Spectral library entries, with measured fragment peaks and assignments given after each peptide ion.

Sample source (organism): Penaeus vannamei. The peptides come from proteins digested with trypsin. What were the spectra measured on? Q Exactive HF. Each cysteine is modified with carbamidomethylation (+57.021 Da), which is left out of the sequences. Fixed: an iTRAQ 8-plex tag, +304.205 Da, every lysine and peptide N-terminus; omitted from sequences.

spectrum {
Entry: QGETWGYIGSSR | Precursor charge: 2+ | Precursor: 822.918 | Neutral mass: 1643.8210
m/z	相対強度	帰属
110.07	245
136.08	248	imm(Y)
139.09	129
141.09	335
143.10	253
145.10	412
147.11	290
159.10	128
163.11	234
175.12	516	y1
201.18	640
203.18	345
205.19	155
219.19	491
221.19	262
223.20	137
305.21	378
323.22	278
406.21	186	y4
418.29	612
433.27	612	b1
451.32	170
490.28	121
519.29	115	y5
581.35	193
619.33	127	b3
682.41	128
710.40	1000
739.38	260	y7
795.49	117
813.92	157	p-H2O++
814.41	263	p-NH3++
925.46	172	y8
1026.50	240	y9
1212.56	485	y11
1322.60	120
1323.60	249
1340.63	677
1426.64	150
1502.73	246
}
Estimated probability: 0.99

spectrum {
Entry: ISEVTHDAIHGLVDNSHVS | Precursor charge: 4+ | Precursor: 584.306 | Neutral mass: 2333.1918
m/z	相対強度	帰属
102.06	68	imm(E)
110.07	1000	imm(H)
136.08	82
141.09	96
147.11	84
153.11	97
159.09	61
175.12	67
201.18	122
203.18	70
219.19	146
221.19	85
253.08	170
305.21	155
418.29	177	b1
431.20	52
451.31	321
469.92	87	b10+++
488.93	166	b11+++
493.79	61
495.79	131
534.28	56
543.78	141	b7++
553.24	54
564.40	130
579.30	244	b8++
597.99	67	b14+++
622.37	55
623.38	62
634.37	174	b3
635.85	96	b9++
636.34	139	b9++ M+1
675.44	57
692.46	55
733.43	67	b4
736.47	57
737.47	57
762.39	191
875.47	89
946.51	172
}
Estimated probability: 0.99